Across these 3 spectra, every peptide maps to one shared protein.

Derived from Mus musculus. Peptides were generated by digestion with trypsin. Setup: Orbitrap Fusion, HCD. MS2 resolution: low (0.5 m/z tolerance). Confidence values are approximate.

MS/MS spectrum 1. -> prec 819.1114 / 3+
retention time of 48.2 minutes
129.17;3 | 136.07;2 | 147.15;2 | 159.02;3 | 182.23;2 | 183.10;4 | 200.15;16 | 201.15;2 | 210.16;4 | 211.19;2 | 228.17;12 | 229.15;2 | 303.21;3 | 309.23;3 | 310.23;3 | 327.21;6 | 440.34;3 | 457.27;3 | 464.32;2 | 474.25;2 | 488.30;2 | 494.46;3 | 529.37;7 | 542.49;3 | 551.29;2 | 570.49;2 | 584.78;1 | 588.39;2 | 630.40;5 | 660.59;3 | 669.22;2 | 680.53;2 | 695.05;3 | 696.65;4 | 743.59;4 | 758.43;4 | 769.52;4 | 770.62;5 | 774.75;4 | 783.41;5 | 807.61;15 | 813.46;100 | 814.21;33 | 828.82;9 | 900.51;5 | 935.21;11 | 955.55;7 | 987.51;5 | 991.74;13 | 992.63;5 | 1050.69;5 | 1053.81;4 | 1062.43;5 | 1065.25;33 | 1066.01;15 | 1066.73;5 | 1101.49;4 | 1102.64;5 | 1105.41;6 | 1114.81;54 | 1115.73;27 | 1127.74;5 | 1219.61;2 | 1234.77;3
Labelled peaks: y1+ at 147.15; y2+ at 303.21; y4+ at 529.37; y5+ at 630.40; y6+ at 758.43; y8+ at 900.51; y9+ at 987.51; y10+ at 1101.49; y10++ at 551.29; y12++ at 695.05; y16++ at 935.21; y17++ at 991.74; y18++ at 1065.25; y19++ at 1114.81; b2+ at 228.17; b3+ at 327.21; b4+ at 474.25; b14++ at 814.21; y1-H2O+ at 129.17; b2-H2O+ at 210.16; b3-H2O+ at 309.23; b3-NH3+ at 310.23; b4-NH3+ at 457.27; b9-NH3+ at 1050.69; a2+ at 200.15; precursor-H2O+++ at 813.46; imm. W at 159.02
Putative IDs:
  QVVFLQRPVTWNSAAQTPERK	99%

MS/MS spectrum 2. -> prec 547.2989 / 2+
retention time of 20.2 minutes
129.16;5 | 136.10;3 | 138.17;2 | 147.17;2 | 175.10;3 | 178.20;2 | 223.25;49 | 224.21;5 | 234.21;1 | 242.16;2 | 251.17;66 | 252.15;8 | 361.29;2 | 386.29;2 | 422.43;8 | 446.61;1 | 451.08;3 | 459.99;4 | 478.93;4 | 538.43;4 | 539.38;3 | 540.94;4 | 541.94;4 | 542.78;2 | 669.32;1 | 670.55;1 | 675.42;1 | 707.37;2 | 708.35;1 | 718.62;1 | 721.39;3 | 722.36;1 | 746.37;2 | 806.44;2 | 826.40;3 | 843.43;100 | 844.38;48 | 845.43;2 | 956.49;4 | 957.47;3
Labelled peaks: y1+ at 175.10; y7+ at 843.43; y7++ at 422.43; y8+ at 956.49; y8++ at 478.93; b2+ at 251.17; y7-NH3+ at 826.40; a2+ at 223.25; precursor-H2O++ at 538.43; imm. Y at 136.10; y7+ M+1 at 844.38; y8+ M+1 at 957.47
Putative IDs:
  HLPASHLYR	99%

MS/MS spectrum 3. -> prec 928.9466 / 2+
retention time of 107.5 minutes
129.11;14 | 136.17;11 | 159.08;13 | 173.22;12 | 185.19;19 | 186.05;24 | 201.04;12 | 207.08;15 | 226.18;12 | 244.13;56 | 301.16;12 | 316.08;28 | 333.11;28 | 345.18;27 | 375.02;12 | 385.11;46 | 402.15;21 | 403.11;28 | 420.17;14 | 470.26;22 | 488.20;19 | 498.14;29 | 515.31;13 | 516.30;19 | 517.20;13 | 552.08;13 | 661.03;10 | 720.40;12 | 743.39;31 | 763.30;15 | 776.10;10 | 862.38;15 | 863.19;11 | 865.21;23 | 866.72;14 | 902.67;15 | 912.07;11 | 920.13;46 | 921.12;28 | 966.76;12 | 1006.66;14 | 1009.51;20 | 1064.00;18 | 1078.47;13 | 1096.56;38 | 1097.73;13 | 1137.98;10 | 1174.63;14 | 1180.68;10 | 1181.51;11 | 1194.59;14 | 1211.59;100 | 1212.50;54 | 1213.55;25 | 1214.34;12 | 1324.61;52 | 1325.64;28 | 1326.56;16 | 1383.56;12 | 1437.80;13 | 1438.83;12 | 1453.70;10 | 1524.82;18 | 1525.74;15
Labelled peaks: y2+ at 244.13; y3+ at 345.18; y6+ at 763.30; y7+ at 862.38; y8+ at 1009.51; y9+ at 1096.56; y10+ at 1211.59; y11+ at 1324.61; y12+ at 1437.80; y13+ at 1524.82; b2+ at 186.05; b3+ at 333.11; b4+ at 420.17; b12+ at 1383.56; y1-H2O+ at 129.11; y2-H2O+ at 226.18; y9-H2O+ at 1078.47; b3-NH3+ at 316.08; b4-H2O+ at 402.15; b4-NH3+ at 403.11; b5-H2O+ at 515.31; b5-NH3+ at 516.30; b7-H2O+ at 743.39; precursor-H2O++ at 920.13; imm. W at 159.08; y9+ M+1 at 1097.73; y10+ M+1 at 1212.50; y11+ M+1 at 1325.64; y12+ M+1 at 1438.83; y13+ M+1 at 1525.74
Putative IDs:
  QGFSLIDSFVCWETPK	99%

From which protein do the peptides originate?
Raftlin-2 (Rftn2, Q8CHX7).

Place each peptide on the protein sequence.
HLPASHLYR (91-99), QGFSLIDSFVCWETPK (293-308), QVVFLQRPVTWNSAAQTPERK (392-412).

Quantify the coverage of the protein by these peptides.
9% of the sequence (46 out of 500 residues).